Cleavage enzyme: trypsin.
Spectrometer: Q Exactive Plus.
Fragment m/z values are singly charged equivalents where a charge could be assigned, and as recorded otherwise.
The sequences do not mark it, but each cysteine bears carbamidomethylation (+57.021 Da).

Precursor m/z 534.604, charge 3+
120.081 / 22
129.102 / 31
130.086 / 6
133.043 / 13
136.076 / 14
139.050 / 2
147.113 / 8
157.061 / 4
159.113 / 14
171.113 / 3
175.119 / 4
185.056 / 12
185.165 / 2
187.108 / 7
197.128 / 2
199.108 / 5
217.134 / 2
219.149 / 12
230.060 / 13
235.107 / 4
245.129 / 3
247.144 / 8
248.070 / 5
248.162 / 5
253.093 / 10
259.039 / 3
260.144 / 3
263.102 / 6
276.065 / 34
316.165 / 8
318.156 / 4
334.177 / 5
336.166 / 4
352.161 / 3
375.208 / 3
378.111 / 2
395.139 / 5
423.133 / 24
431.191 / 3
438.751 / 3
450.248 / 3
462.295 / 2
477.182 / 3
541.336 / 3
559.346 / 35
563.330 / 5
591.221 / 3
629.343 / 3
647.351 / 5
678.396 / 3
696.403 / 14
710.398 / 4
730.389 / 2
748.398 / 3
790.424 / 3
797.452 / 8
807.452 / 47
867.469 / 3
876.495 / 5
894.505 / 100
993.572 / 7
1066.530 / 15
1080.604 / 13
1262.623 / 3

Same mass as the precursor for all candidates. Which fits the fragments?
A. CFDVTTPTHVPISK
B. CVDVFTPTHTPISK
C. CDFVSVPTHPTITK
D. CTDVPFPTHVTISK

C
Count the b and y ions that match: 3 for A, 1 for B, 11 for C and 1 for D.

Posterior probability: 99%
Fragment matches: 147.113 = y1; 248.162 = y2; 462.295 = y4; 559.346 = y5; 696.403 = y6; 797.452 = y7; 894.505 = y8; 993.572 = y9; 1080.604 = y10; 276.065 = b2; 423.133 = b3; 129.102 = y1-H2O; 130.086 = y1-NH3; 541.336 = y5-H2O; 678.396 = y6-H2O; 876.495 = y8-H2O; 438.751 = y8-H2O^2; 591.221 = b5-H2O; 133.043 = a1; 248.070 = a2; 395.139 = a3; 159.113 = int. VS-CO; 171.113 = int. PT-CO; 187.108 = int. VS; 197.128 = int. VP; 199.108 = int. PT; 219.149 = int. FV-CO; 235.107 = int. DF-CO; 247.144 = int. FV; 263.102 = int. DF; 316.165 = int. FVS-H2O; 318.156 = int. PTH-H2O; 334.177 = int. FVS; 336.166 = int. PTH; 647.351 = int. PTHPTI; 120.081 = imm(F)